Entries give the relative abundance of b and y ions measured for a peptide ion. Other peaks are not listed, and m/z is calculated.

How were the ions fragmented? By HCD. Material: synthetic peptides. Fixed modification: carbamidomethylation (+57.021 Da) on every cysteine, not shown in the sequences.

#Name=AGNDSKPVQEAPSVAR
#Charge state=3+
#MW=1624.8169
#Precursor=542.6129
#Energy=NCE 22
mass/charge  Relative     Annotation
--------------------------------------
129.066      5            b2
175.119      2            y1
243.109      3            b3
265.158      29           y5++
300.677      8            y6++
358.136      8            b4
385.196      3            b8++
429.227      5            y8++
432.257      3            y4
445.168      4            b5
449.225      11           b9++
513.746      35           b10++
527.288      3            y10++
529.309      100          y5
549.265      37           b11++
591.336      4            y11++
600.346      12           y6
634.852      18           y12++
692.365      16           y13++
729.389      19           y7
749.386      13           y14++
769.384      11           b8
777.897      7            y15++
1026.485     4            b10
1097.522     8            b11

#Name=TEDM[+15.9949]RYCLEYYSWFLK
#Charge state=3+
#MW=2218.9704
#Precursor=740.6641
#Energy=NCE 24
mass/charge  Relative     Annotation
--------------------------------------
147.113      12           y1
231.098      54           b2
260.197      10           y2
346.124      9            b3
406.666      4            b6++
407.265      11           y3
422.224      6            y6++
486.681      35           b7++
503.755      10           y7++
543.223      23           b8++
568.277      2            y8++
593.345      10           y4
607.744      54           b9++
624.819      1            y9++
649.261      4            b5
680.377      43           y5
689.276      21           b10++
704.834      4            y10++
770.808      6            b11++
812.324      11           b6
814.324      3            b12++
843.440      61           y6
864.416      6            y12++
937.934      15           y13++
972.355      21           b7
995.447      100          y14++
1006.503     82           y7
1059.969     13           y15++
1085.439     13           b8
1135.546     39           y8
1214.482     20           b9
1248.630     13           y9
1377.545     6            b10
1408.661     4            y10

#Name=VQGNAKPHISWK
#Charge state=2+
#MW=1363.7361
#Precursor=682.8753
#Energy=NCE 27
mass/charge  Relative     Annotation
--------------------------------------
147.113      50           y1
228.134      66           b2
420.224      44           y3
470.236      23           b5
516.783      18           b10++
569.312      43           y10++
609.823      22           b11++
633.341      48           y11++
767.420      100          y6
895.515      17           y7
945.526      40           b9
1032.558     26           b10
1137.616     82           y10

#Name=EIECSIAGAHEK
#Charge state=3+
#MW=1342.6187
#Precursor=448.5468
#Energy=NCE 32
mass/charge  Relative     Annotation
--------------------------------------
147.113      6            y1
207.111      2            y3++
242.629      1            y4++
243.134      7            b2
271.140      7            y5++
276.155      9            y2
306.659      17           y6++
363.201      4            y7++
372.177      3            b3
406.717      5            y8++
413.214      22           y3
484.251      6            y4
486.732      8            y9++
532.207      1            b4
541.273      54           y5
551.253      2            y10++
607.795      1            y11++
612.310      100          y6
619.239      2            b5
725.394      14           y7
812.426      18           y8
972.457      1            y9

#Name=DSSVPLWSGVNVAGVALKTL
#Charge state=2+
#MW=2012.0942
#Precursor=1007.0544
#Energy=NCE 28
mass/charge  Relative     Annotation
--------------------------------------
132.102      1            y1
203.066      3            b2
233.150      2            y2
290.098      10           b3
361.245      11           y3
389.167      9            b4
474.329      5            y4
486.219      2            b5
545.366      15           y5
599.304      4            b6
644.434      2            y6
701.456      8            y7
707.906      4            y14++
772.493      10           y8
785.383      4            b7
812.975      100          y16++
862.509      5            y17++
871.561      3            y9
872.415      2            b8
929.436      1            b9
941.507      1            b19++
985.604      9            y10
1028.505     1            b10
1084.672     2            y11
1141.694     12           y12
1228.726     21           y13
1241.616     2            b12
1312.653     1            b13
1414.805     8            y14
1468.743     1            b15
1527.889     1            y15
1624.942     9            y16

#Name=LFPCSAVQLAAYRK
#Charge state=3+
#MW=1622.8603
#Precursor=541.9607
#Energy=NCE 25
mass/charge  Relative     Annotation
--------------------------------------
147.113      1            y1
261.160      11           b2
269.161      1            y4++
303.214      1            y2
304.679      1            y5++
358.213      1            b3
361.221      1            y6++
425.251      1            y7++
466.277      1            y3
474.785      1            y8++
510.303      1            y9++
537.314      3            y4
553.819      2            y10++
608.352      4            y5
633.835      4            y11++
676.312      1            b6
682.361      100          y12++
721.436      2            y6
755.895      1            y13++
775.381      1            b7
849.494      1            y7
903.439      1            b8
948.562      1            y8
1019.600     1            y9
1106.632     1            y10
1266.662     1            y11

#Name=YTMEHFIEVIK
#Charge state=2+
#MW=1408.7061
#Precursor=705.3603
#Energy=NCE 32
mass/charge  Relative     Annotation
--------------------------------------
147.113      100          y1
260.197      60           y2
265.118      46           b2
359.265      22           y3
396.159      8            b3
443.263      42           y7++
461.710      2            b7++
488.308      23           y4
507.785      12           y8++
525.201      6            b4
526.231      10           b8++
573.305      55           y9++
575.766      4            b9++
601.392      25           y5
623.829      52           y10++
662.260      28           b5
748.460      50           y6
809.329      40           b6
885.519      58           y7
922.413      31           b7
1014.562     34           y8
1051.455     74           b8
1145.602     40           y9
1150.524     53           b9
1246.650     10           y10
1263.608     9            b10

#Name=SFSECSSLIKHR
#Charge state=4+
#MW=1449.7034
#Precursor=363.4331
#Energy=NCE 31
mass/charge  Relative     Annotation
--------------------------------------
175.119      100          y1
235.108      45           b2
277.182      17           y4++
312.178      58           y2
322.140      10           b3
333.724      21           y5++
377.240      24           y6++
420.756      44           y7++
440.273      98           y3
451.182      7            b4
553.357      75           y4
666.441      20           y5
753.473      12           y6

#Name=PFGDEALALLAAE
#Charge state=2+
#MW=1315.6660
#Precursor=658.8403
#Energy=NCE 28
mass/charge  Relative     Annotation
--------------------------------------
148.060      56           y1
219.098      77           y2
245.128      1            b2
290.135      23           y3
302.150      1            b3
403.219      14           y4
417.177      13           b4
516.303      6            y5
546.219      9            b5
587.340      3            y6
617.257      11           b6
700.424      1            y7
730.341      18           b7
801.378      61           b8
914.462      100          b9
1027.546     26           b10
1098.583     14           b11
1169.620     2            b12

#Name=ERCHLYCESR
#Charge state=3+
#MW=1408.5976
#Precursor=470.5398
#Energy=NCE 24
mass/charge  Relative     Annotation
--------------------------------------
175.119      3            y1
262.151      30           y2
276.116      4            y4++
286.151      1            b2
292.124      41           b4++
348.666      68           b5++
357.647      11           y5++
391.194      12           y3
414.189      18           y6++
430.198      31           b6++
446.182      3            b3
482.719      3            y7++
510.213      10           b7++
551.224      83           y4
562.734      3            y8++
574.734      27           b8++
583.241      97           b4
618.250      3            b9++
696.325      16           b5
714.288      100          y5
827.372      16           y6
859.388      2            b6

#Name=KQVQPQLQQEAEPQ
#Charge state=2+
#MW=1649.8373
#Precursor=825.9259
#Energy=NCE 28
mass/charge  Relative     Annotation
--------------------------------------
147.076      8            y1
244.129      100          y2
257.161      1            b2
356.229      3            b3
373.172      2            y3
444.209      1            y4
475.775      1            b8++
484.288      7            b4
539.804      1            b9++
573.251      1            y5
604.325      3            b10++
639.844      3            b11++
701.310      1            y6
704.365      3            b12++
709.399      2            b6
752.891      1            b13++
822.483      4            b7
829.369      1            y7
950.542      4            b8
1078.600     2            b9
1167.564     3            y10
1207.643     3            b10
1278.680     4            b11
1407.723     22           b12